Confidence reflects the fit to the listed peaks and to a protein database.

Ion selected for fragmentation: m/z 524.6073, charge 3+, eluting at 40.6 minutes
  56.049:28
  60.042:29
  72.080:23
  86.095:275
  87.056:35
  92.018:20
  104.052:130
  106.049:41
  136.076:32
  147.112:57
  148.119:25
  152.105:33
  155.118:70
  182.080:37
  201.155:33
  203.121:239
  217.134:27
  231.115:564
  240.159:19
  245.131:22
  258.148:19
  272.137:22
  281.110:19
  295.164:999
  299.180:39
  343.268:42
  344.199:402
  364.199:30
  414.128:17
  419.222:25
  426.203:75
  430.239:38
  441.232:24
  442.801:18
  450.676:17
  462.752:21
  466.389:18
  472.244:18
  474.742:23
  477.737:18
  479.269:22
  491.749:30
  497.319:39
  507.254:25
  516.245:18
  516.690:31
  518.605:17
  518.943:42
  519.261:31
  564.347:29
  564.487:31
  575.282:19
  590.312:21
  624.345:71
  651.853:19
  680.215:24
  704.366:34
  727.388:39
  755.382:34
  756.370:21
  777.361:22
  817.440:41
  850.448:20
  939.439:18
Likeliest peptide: DRPALAMLNDAEKK (confidence 90%)
Calculated mass: 1570.8137 Da | Explained intensity: 20% | Bonds covered: 6 of 13 | Order taken from the database: D1-R2, P3-A6, D10-K13
Ion assignments:
imm(L/I)	86.10
imm(N)	87.06
imm(M)	104.05
y1+	147.11
b2+	272.14
y8++	474.74
precursor-H2O+++	518.61
precursor-NH3+++	518.94
y5+	590.31
b6+	624.35
y6+	704.37
a7+	727.39
b7+	755.38
y7+	817.44
b8-H2O+	850.45

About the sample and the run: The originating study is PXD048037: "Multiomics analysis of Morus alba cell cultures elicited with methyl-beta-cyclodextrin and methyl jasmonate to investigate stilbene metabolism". Sample species: Morus alba. Sample details: material: suspension culture cells; extract: total protein, phenol extraction, tryptic digest. Proteins were digested with trypsin. Instrument: 6550 iFunnel Q-TOF LC/MS, CID.